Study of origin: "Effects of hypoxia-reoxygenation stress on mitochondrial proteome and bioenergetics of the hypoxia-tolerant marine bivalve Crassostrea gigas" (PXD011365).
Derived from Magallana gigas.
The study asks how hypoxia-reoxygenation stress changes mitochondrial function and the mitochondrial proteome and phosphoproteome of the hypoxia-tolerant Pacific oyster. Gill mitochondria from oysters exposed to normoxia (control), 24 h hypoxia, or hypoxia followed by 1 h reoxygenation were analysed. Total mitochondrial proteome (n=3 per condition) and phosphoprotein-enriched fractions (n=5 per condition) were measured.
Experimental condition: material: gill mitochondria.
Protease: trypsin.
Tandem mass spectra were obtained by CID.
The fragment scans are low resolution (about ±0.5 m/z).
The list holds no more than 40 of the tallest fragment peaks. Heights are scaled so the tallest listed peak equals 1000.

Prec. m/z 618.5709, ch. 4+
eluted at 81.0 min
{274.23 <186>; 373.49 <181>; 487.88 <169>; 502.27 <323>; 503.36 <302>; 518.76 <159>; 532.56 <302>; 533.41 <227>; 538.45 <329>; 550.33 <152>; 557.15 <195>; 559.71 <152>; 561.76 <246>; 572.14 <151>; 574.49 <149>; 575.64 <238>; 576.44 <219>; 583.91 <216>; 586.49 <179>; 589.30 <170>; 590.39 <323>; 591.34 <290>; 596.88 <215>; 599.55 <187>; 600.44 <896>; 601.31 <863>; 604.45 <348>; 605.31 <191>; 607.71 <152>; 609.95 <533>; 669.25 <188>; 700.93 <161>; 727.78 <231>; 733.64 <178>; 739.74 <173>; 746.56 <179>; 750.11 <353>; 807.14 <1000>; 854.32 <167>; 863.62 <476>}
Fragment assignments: 274.23 is y2 +VR, 502.27 is y4 +EV, 746.56 is y6 +ED, 750.11 is b13(2+), 807.14 is b14(2+) +N, 538.45 is b14(3+), 863.62 is b15(2+) +L
Leading candidate: LLLSMGEKDHFNINLEDEVVR (good)
Molecular formula: C108H175N29O35S; Mass error: +0.8 ppm; Cleavages seen: 5 of 20; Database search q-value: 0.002; Taxon: Magallana gigas; Precursor neutral mass: 2470.254 Da